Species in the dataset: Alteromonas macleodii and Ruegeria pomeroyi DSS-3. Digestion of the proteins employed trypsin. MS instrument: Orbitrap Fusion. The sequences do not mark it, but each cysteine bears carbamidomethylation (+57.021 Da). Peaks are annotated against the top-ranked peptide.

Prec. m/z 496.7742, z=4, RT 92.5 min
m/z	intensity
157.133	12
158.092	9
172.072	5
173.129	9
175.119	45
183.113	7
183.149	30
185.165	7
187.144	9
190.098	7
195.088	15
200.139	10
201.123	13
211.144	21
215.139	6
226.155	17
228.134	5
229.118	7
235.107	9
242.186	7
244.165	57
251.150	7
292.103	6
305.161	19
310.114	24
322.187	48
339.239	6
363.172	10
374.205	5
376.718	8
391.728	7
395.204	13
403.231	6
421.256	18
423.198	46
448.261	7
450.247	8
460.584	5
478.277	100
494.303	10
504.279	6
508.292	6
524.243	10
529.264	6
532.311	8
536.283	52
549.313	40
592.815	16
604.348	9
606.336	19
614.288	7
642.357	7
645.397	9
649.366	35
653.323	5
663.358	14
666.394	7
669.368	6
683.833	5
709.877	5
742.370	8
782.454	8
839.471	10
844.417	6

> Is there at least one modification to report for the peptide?
None to report.

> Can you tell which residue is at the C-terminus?
Arginine, R.

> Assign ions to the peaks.
478.277,y4
536.283,b5
322.187,y2
423.198,b4
175.119,y1
549.313,y5
649.366,b6
183.149,PL-CO internal
310.114,b3
211.144,PL internal
606.336,y6
305.161,y2-NH3
421.256,y3
226.155,KP internal
195.088,b2
663.358,y7
395.204,a4
201.123,DI-CO internal
494.303,b9^2+
604.348,b11^2+
158.092,y1-NH3
242.186,LK internal
229.118,DI internal
292.103,b3-H2O
339.239,LKP internal
403.231,b11^3+
228.134,AGV internal
374.205,PLY internal
172.072,GN internal
709.877,b14-NH3^2+

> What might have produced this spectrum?
HGDIILKPLYGNGGAGVFR (99%)

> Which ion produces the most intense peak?
The ion y4 accounts for m/z 478.277: the last 4 residues (GVFR), charge 1+.